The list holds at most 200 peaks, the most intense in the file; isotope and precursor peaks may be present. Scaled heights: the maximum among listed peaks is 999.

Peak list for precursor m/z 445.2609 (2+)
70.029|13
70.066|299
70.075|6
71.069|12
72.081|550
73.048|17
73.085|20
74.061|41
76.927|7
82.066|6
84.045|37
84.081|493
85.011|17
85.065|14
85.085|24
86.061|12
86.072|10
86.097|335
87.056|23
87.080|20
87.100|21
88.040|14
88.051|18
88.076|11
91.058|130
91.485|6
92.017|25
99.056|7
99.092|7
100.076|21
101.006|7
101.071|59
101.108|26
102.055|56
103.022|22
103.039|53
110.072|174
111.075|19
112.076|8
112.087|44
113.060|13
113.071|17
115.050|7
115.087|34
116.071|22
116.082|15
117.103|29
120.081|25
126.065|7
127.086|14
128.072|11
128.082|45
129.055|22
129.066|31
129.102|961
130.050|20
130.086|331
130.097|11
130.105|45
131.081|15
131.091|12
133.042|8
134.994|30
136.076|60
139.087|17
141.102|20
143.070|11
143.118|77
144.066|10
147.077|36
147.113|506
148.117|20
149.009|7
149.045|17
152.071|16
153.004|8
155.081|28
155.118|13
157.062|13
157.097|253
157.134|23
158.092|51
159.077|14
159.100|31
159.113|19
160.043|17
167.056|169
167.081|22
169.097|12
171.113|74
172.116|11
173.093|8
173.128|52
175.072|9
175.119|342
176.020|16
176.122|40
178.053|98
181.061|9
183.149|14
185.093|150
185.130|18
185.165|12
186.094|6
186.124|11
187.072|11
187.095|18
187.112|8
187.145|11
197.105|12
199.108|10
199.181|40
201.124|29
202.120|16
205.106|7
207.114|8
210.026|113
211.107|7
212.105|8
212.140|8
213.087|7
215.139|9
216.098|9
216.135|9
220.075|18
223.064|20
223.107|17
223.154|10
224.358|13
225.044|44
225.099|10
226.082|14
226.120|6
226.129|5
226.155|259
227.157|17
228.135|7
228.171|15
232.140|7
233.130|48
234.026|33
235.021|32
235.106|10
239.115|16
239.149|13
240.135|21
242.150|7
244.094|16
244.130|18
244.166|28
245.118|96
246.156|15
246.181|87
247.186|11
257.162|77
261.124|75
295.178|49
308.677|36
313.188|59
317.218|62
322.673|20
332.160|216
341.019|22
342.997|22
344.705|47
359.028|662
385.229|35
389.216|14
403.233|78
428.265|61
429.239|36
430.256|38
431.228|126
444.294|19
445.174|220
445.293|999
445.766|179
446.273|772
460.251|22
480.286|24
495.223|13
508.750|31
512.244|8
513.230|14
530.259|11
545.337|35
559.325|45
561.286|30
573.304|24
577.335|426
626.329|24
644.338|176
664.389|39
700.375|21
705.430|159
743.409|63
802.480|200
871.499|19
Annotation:
mz,ion
70.07,Imm-P
71.07,Imm-P iso1
72.08,Imm-V
73.09,Imm-V iso1
84.08,Imm-K-NH3
85.09,Imm-K-NH3 iso1
101.11,Imm-K
129.10,y1-H2O
130.09,y1-NH3
136.08,Imm-Y
147.11,y1
148.12,y1 iso1
157.10,a2
167.08,b2-H2O
185.09,b2
186.09,b2 iso1
228.17,y2-H2O
246.18,y2
247.19,y2 iso1
295.18,b3-H2O
313.19,b3
317.22,y3
322.67,b6^2
332.16,internal-PYA
344.71,y6-NH3^2
389.22,internal-KPY
431.23,internal-PYAV
480.29,y4
573.30,b5
577.34,y5
626.33,b6-H2O
644.34,b6
705.43,y6
743.41,b7
802.48,y7
Hits:
#1 SPKPYAVK (99%)
Modifications: none | Molecular formula: C42H68N10O11 | Monoisotopic mass: 888.5069 Da | Precursor mass error: +0.4 ppm | Intensity explained: 42% | Backbone bonds with an ion: 7 of 7 | Termini: one end was not made by the enzyme

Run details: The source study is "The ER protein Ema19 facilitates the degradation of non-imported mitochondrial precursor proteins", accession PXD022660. The study's record names Chlamydomonas reinhardtii and Saccharomyces cerevisiae. Sample details: material: cell lysate; medium: full medium with 2% glucose; extract: GFP-Trap co-immunoprecipitation, on-bead tryptic digest. Protein cleavage by trypsin. Instrument | Q Exactive HF. Note that fragments of known charge are reported as if singly charged.